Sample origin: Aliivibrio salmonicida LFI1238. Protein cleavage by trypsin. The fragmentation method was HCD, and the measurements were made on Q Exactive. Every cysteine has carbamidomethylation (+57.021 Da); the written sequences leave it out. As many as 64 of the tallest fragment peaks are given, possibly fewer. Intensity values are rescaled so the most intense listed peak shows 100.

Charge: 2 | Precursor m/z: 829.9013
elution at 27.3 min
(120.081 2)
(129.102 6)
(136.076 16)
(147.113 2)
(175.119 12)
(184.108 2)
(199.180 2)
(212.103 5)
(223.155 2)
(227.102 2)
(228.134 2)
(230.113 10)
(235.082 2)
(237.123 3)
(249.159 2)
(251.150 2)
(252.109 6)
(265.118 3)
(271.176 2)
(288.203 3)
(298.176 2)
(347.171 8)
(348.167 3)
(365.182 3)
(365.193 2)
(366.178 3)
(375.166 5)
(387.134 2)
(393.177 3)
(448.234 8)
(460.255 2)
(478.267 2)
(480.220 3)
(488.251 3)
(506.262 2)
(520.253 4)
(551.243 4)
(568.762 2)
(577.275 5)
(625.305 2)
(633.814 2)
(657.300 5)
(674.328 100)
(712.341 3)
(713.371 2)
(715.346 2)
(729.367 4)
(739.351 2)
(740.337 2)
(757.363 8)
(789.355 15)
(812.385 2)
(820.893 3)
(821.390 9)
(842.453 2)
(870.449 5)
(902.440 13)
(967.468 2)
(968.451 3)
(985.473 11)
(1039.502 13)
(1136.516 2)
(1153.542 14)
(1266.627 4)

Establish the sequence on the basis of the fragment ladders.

At charge 2+, a precursor m/z of 829.9013 gives a neutral mass of 1657.788 Da.

Take water plus a proton (19.018) as the start and read the y series from the C-terminus:
y1 175.119: +156.101 = R
y2 288.203: +113.084 = L/I
y3 448.234: +160.031 = C(+57.02)
y4 577.275: +129.041 = E
y5 674.328: +97.053 = P
y6 789.355: +115.027 = D
y7 902.440: +113.085 = L/I
y8 1039.502: +137.062 = H
y9 1153.542: +114.040 = N
y10 1266.627: +113.085 = L/I
Between the last y ion and the whole peptide (MH+): 392.17 = a gap, left open

The b ladder begins at 1.007 (a proton) and is read from the N-terminus:
b? 230.113: +229.106 = a gap that fits Q + T (order open)
b? 393.177: +163.064 = Y
b? 506.262: +113.085 = L/I
b? 757.363: +251.101 = a gap that fits H + N (order open)
b? 870.449: +113.086 = L/I
b? 985.473: +115.024 = D

Together the steps give {229.106}YLNHLDPECLR, with each open stretch written as its mass. Any L could be I.

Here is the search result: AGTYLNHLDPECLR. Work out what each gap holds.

Gap 229.106 -> AGT (229.106)
Its calculated mass is 1657.788 Da, and the precursor gives 1657.788.

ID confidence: 99%
Fragment annotation: 175.119 y1; 288.203 y2; 448.234 y3; 577.275 y4; 674.328 y5; 789.355 y6; 902.440 y7; 1039.502 y8; 520.253 y8^2; 1153.542 y9; 1266.627 y10; 633.814 y10^2; 715.346 y11^2; 230.113 b3; 393.177 b4; 506.262 b5; 757.363 b7; 870.449 b8; 985.473 b9; 271.176 y2-NH3; 657.300 y5-NH3; 1136.516 y9-NH3; 568.762 y9-NH3^2; 625.305 y10-NH3^2; 212.103 b3-H2O; 375.166 b4-H2O; 488.251 b5-H2O; 739.351 b7-H2O; 740.337 b7-NH3; 967.468 b9-H2O; 968.451 b9-NH3; 365.182 a4; 478.267 a5; 729.367 a7; 842.453 a8; 820.893 prec-H2O^2; 821.390 prec-NH3^2; 223.155 int(HL-CO); 227.102 int(PE); 228.134 int(LN); 237.123 int(TY-CO); 251.150 int(HL); 252.109 int(NH); 265.118 int(TY); 365.193 int(LNH); 366.178 int(HLD); 387.134 int(PEC); 480.220 int(NHLD); 136.076 Y immonium